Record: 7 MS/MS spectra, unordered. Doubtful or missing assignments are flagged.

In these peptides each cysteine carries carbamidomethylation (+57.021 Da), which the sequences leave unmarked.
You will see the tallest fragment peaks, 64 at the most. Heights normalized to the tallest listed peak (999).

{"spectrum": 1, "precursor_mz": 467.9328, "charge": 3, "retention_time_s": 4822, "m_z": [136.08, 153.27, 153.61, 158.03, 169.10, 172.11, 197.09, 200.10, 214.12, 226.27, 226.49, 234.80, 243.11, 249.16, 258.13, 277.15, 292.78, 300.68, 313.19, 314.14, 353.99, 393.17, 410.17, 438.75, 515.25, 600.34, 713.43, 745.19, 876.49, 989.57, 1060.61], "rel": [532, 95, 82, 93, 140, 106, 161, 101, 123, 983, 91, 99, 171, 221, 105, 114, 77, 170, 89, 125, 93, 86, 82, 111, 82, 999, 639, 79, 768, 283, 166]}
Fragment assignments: 136.08 (imm(Y)), 172.11 (int QA-CO), 197.09 (b2-NH3), 200.10 (int QA), 214.12 (b2), 243.11 (int NQ), 249.16 (int IY-CO), 277.15 (int IY), 300.68 (y6(2+)), 313.19 (int QAI), 314.14 (int NQA), 438.75 (y8(2+)), 600.34 (y6), 713.43 (y7), 876.49 (y8), 989.57 (y9), 1060.61 (y10)
First choice: VNQAIYLLT[-18.0106]TGAR, tentative, 45%; alternatively VNQAIYLLTT[-18.0106]GAR, tentative, 45%
Positional isomers that this scan does not fully resolve.

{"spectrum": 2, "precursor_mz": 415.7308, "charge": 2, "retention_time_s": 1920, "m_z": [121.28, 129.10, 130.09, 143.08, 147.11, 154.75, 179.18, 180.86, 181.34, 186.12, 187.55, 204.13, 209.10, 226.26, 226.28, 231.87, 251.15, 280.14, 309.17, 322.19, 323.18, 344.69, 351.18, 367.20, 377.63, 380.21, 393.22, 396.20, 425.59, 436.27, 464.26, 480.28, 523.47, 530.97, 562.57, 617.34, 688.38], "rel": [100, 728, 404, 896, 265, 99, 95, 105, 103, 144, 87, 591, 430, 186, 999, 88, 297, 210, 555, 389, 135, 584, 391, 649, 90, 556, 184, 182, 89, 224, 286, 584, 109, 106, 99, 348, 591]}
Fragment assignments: 129.10 (y1-H2O), 130.09 (y1-NH3), 143.08 (b2), 147.11 (y1), 186.12 (a3), 204.13 (y2), 209.10 (int AH), 251.15 (int HL), 280.14 (int AAH), 309.17 (y5(2+)), 322.19 (int AHL), 323.18 (a4), 344.69 (y6(2+)), 351.18 (b4), 367.20 (y3), 380.21 (y7(2+)), 393.22 (int AAHL), 436.27 (a5), 464.26 (b5), 480.28 (y4), 617.34 (y5), 688.38 (y6)
First choice: AAAHLYGK, confident, 99%

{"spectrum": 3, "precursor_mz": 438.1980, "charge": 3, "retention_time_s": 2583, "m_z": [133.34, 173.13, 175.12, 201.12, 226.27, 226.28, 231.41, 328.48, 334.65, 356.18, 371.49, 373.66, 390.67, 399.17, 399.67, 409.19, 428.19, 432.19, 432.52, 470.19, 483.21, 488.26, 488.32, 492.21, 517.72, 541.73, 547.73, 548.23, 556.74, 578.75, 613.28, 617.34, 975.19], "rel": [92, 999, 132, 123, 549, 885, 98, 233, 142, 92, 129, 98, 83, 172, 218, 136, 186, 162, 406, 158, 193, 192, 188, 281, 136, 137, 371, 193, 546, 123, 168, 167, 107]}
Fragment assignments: 173.13 (a2), 175.12 (y1), 201.12 (b2), 328.48 (y8(3+)), 371.49 (y9(3+)), 409.19 (y10(3+)), 432.19 (precursor-H2O(3+)), 432.52 (precursor-NH3(3+)), 483.21 (y8-H2O(2+)), 488.26 (y4), 492.21 (y8(2+)), 547.73 (y9-H2O(2+)), 548.23 (y9-NH3(2+)), 556.74 (y9(2+)), 613.28 (y10(2+))
First choice: SLESLQENAQR plus a calcium ion in place of two protons (+37.947 Da), site not determined, fairly confident, 90%

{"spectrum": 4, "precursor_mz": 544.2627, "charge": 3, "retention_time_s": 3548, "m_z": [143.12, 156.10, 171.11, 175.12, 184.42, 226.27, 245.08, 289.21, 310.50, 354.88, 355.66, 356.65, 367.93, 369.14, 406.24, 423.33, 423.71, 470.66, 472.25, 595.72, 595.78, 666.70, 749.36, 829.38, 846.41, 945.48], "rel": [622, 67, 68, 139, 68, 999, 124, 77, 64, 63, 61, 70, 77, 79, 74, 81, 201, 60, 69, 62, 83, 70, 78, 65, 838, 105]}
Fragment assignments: 143.12 (a2), 171.11 (b2), 175.12 (y1), 245.08 (int DE), 423.71 (y7(2+)), 749.36 (y6), 829.38 (y7-NH3), 846.41 (y7), 945.48 (y8)
First choice: GLN[+0.9840]GVDEVPAEMKDR, leaning, 80%

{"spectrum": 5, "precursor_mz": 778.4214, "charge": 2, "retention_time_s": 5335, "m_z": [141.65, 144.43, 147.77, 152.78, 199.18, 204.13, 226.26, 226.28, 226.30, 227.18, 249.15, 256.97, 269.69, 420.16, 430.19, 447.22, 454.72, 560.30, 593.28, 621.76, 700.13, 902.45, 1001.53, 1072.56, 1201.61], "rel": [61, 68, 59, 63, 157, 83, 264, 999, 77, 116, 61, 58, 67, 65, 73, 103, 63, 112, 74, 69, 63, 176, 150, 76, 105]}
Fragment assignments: 199.18 (a2), 204.13 (y2), 227.18 (b2), 430.19 (y4-NH3), 447.22 (y4), 560.30 (y5), 902.45 (y8), 1001.53 (y9), 1072.56 (y10), 1201.61 (y11)
First choice: LLQEAVDNLIQN[+0.9840]GK, fairly confident, 95%

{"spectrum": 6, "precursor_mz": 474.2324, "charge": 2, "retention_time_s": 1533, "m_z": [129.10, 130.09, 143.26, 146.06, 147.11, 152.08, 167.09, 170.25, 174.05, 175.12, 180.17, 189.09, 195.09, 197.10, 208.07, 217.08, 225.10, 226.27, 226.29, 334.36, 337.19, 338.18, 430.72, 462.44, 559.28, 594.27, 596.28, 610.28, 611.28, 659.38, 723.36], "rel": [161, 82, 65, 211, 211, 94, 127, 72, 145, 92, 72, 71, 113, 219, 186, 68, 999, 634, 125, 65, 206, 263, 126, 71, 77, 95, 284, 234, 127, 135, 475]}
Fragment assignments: 129.10 (y1-H2O), 130.09 (y1-NH3), 147.11 (y1), 189.09 (int SE-CO), 197.10 (a2), 217.08 (int SE), 225.10 (b2), 337.19 (y2), 338.18 (b3), 430.72 (y7(2+)), 610.28 (y5), 611.28 (b6), 723.36 (y6)
First choice: SHLGSEW[+3.9949]K, fairly confident, 90%

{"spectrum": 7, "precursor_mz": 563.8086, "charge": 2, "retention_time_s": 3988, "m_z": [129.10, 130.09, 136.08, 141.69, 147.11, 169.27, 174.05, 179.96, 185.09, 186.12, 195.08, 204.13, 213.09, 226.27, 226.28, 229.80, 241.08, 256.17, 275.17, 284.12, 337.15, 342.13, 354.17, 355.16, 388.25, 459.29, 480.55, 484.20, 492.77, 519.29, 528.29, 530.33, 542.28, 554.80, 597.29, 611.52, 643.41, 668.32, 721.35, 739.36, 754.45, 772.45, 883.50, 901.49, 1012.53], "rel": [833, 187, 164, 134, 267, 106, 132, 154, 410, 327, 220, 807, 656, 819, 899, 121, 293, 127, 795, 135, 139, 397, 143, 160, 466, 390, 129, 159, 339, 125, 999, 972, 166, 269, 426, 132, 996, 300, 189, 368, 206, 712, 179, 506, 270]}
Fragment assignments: 129.10 (y1-H2O), 130.09 (y1-NH3), 147.11 (y1), 185.09 (int T[-18.0106]E-CO), 186.12 (y2-H2O), 195.08 (int T[-18.0106]E-H2O), 204.13 (y2), 213.09 (int T[-18.0106]E), 256.17 (int LAA), 275.17 (y3), 284.12 (int AT[-18.0106]E), 337.15 (b4-H2O), 342.13 (int T[-18.0106]EE), 355.16 (b4), 388.25 (y4), 459.29 (y5), 484.20 (b5), 492.77 (y10(2+)), 519.29 (y11-H2O(2+)), 528.29 (y11(2+)), 530.33 (y6), 554.80 (precursor-H2O(2+)), 597.29 (b6), 643.41 (y7), 668.32 (b7), 721.35 (b8-H2O), 739.36 (b8), 754.45 (y8-H2O), 772.45 (y8), 901.49 (y9)
First choice: AAT[-18.0106]EELAALAGK, fairly confident, 85%

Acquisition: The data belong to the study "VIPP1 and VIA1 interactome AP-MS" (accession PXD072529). Organisms in this study: Synechocystis sp. PCC 6803 and Chlamydomonas reinhardtii. Recorded for this sample: extract: co-immunoprecipitation eluate, in-gel trypsin digest. Proteolytic enzyme: trypsin. Dissociation method: HCD.